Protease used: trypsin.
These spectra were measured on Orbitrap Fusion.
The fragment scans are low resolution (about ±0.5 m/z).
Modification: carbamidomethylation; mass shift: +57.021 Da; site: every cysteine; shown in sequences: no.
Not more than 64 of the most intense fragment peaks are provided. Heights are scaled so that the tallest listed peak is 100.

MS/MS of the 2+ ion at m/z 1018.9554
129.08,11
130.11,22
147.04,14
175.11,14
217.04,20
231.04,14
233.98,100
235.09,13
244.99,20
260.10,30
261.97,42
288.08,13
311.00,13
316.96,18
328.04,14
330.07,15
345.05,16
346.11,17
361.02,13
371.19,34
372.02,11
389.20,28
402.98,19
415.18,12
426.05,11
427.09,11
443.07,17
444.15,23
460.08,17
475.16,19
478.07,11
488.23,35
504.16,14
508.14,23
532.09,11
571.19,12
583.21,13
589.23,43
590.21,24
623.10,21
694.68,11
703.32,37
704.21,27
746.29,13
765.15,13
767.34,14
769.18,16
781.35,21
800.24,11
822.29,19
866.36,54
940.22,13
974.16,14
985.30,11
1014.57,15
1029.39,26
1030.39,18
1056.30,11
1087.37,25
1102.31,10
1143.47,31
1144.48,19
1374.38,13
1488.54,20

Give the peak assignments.
147.04 is y1 +K, 260.10 is y2 +I, 389.20 is y3 +E, 488.23 is y4 +V, 589.23 is y5 +T, 703.32 is y6 +N, 866.36 is y7 +Y, 1029.39 is y8 +Y, 1143.47 is y9 +N, 1488.54 is y12 +DTE, 261.97 is b2 +NF, 478.07 is b4 +TD, 765.15 is b7 +ADT, 129.08 is y1-H2O, 371.19 is y3-H2O, 244.99 is b2-NH3, 345.05 is b3-H2O, 346.11 is b3-NH3, 460.08 is b4-H2O, 532.09 is b5-NH3, 233.98 is a2, 372.02 is y3-H2O isotope, 1030.39 is y8 isotope, 1144.48 is y9 isotope

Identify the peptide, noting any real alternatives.
NFTDADTENYYNTVEIK (prob. 0.99)

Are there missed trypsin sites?
No missed sites.

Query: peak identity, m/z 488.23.
At m/z 488.23 the ion is y4, which denotes the last 4 residues (VEIK), charge 1+.

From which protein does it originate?
Methyltransferase type 11 (Tery_4388, Q10WJ7), residues 4 to 20.

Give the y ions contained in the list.
y1, y2, y3, y4, y5, y6, y7, y8, y9 and y12.